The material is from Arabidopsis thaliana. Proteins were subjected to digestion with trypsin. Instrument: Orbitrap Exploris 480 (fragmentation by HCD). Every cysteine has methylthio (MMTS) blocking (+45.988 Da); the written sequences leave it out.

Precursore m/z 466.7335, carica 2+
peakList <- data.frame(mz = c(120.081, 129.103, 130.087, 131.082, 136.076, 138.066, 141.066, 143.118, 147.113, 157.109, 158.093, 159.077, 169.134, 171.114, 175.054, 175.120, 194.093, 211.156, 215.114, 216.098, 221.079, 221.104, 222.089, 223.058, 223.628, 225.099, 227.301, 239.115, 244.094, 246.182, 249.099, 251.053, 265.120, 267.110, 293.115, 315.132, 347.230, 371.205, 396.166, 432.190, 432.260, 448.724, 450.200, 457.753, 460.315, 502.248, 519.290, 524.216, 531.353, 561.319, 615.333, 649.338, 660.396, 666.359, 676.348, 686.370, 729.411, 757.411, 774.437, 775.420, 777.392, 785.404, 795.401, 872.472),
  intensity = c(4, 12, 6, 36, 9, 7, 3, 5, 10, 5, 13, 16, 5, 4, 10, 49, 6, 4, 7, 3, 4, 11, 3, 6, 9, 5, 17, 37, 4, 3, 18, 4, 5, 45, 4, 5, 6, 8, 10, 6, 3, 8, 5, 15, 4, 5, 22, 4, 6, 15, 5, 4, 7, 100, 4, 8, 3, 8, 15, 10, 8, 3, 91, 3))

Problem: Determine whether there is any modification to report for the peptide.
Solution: No, none.

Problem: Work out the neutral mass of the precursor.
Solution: The expression (m/z − 1.00728) × 2 evaluates to 931.452 Da.

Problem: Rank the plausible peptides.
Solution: HEFSSLGR (confidence 99%)

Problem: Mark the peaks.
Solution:
y1 +R	175.12
y4 +SLG	432.26
y5 +S	519.29
y6 +F	666.36
y7 +E	795.40
b2 +HE	267.11
y1-H2O	157.11
y1-NH3	158.09
y2-NH3	215.11
y6-NH3	649.34
y7-H2O	777.39
b2-H2O	249.10
b3-H2O	396.17
a2	239.12
int LG-CO	143.12
int LG	171.11
Imm-F	120.08

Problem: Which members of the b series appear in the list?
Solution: b2.

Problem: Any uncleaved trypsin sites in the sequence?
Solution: Missed cleavages: none.

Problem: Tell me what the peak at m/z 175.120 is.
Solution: m/z 175.120 represents y1, namely the last residue (R), charge 1+.